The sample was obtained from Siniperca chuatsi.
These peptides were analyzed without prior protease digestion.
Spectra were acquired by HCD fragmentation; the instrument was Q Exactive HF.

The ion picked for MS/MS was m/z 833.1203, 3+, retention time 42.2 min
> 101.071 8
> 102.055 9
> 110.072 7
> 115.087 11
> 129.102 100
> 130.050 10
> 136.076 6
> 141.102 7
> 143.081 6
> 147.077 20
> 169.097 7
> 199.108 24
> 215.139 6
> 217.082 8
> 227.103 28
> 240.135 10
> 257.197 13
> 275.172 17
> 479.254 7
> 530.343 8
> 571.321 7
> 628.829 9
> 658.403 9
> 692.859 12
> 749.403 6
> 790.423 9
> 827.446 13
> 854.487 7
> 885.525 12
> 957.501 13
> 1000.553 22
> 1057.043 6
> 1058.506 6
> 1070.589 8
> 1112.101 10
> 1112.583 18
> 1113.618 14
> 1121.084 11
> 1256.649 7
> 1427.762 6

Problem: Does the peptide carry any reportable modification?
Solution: No, nothing to report.

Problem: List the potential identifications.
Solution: KKQADSVAELGEQIDNLQRVKQ
Est. probability: 99%

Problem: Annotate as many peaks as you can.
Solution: 101.07 Q immonium, 102.06 E immonium, 129.10 b2^2, 130.05 y1-NH3, 147.08 y1, 257.20 b2, 275.17 y2, 479.25 b9^2, 530.34 y4, 571.32 b5, 628.83 b12^2, 658.40 y5, 692.86 b13^2, 749.40 b14^2, 790.42 y21^3, 827.45 prec-NH3^3, 885.53 y7, 957.50 b9, 1000.55 y8, 1057.04 y19^2, 1070.59 b10, 1112.10 b20^2, 1121.08 y20^2, 1256.65 b12, 1427.76 y12